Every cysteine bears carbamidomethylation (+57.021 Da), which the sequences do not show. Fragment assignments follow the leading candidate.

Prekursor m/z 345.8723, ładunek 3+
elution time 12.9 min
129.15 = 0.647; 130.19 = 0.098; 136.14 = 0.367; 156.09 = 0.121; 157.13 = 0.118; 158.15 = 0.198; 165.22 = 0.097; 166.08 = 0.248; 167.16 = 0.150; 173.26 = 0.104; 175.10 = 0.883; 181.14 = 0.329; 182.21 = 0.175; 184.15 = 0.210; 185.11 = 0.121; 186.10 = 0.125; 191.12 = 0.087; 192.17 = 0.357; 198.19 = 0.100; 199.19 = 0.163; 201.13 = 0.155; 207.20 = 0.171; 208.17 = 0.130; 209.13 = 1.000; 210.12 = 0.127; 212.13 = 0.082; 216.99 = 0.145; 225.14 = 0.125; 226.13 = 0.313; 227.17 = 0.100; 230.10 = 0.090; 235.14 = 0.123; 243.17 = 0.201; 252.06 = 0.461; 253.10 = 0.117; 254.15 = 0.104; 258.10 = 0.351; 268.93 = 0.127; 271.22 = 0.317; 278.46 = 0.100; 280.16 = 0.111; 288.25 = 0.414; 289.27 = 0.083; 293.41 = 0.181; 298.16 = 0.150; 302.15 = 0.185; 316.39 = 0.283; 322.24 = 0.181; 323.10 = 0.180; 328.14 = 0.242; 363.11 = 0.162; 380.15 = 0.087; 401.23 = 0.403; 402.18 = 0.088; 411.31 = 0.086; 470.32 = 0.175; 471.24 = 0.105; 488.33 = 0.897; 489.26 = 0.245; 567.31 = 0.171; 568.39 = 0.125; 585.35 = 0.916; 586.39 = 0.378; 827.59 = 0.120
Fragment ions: {"y1": 175.10, "y2": 288.25, "y3": 401.23, "y3 2+": 201.13, "y4": 488.33, "y5": 585.35, "y5 2+": 293.41, "y7": 827.59, "b2": 209.13, "b4 2+": 226.13, "b2-H2O": 191.12, "a2": 181.14, "y3 M+1": 402.18, "y4 M+1": 489.26, "y5 M+1": 586.39}
Top hit: AHNKPSLIR
Estimated confidence: 99%
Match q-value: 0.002 | Order not fixed by the main ion series: A1-H2, N3-K4

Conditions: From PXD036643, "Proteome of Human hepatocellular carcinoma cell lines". Source organism: Homo sapiens. Sample details: run type: fraction series; strain: HCCLM3; material: cultured cells; health: hepatocellular carcinoma; medium: DMEM with 10% fetal bovine serum; extract: whole-cell lysate tryptic peptides, high-pH reversed-phase fractionated; fraction: 4. Enzyme: trypsin. Fragmentation by HCD; spectra measured on Q Exactive HF. Fragment masses are of low resolution, good to about 0.5 m/z.